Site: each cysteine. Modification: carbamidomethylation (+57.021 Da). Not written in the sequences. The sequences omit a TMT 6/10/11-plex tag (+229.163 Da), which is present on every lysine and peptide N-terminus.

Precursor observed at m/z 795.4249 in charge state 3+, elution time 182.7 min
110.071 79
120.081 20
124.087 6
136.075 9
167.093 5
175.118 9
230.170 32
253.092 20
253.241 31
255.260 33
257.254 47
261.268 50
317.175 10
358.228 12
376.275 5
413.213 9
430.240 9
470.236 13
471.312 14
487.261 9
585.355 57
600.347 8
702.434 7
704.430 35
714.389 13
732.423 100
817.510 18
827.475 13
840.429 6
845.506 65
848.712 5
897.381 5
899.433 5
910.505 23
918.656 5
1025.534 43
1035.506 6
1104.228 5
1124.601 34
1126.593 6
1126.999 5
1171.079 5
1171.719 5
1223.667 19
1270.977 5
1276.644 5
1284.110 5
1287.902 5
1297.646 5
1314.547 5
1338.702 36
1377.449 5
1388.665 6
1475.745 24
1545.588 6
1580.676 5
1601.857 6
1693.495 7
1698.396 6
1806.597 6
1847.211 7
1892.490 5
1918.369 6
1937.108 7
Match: QINFIHDVVDM[+15.9949]LNIGPGTR (firm, 99%)
PTMs: oxidation on M11
Chemical formula: C102[13C]4H171N28[15N]O31S
Precursor mass error: +0.3 ppm
Share of listed intensity explained: 62%
Bonds covered: 11 of 18
Observed mass: 2383.253 Da
Stretches of unproven order: H6-M11, P16-T18
Fragment matches: immonium H (110.071), immonium F (120.081), y(1) (175.118), whole tag (230.170), b(1) (358.228), y(4)-NH3 (413.213), y(4) (430.240), y(5)-NH3 (470.236), b(2) (471.312), y(5) (487.261), b(3) (585.355), y(6) (600.347), a(4) (704.430), y(7) (714.389), b(4) (732.423), a(5) (817.510), y(8) (827.475), b(5) (845.506), y(9)-CH4SO (910.505), y(10)-CH4SO (1025.534), y(11)-CH4SO (1124.601), y(12)-CH4SO (1223.667), y(13)-CH4SO (1338.702)

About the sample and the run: The sample analysed here came from Mytilus galloprovincialis. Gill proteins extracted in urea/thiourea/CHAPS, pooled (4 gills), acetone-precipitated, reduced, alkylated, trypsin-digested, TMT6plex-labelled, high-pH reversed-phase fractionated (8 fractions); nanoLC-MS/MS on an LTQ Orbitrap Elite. Sample details: run type: fraction series; material: gills; mixed conditions: control, solvent control (acetone) and TDCPP 10 µg/L at 7 and 28 days; extract: high pH reversed-phase peptide fraction; fraction: fraction 7. Digest: trypsin. The measurements were made on LTQ Orbitrap Elite.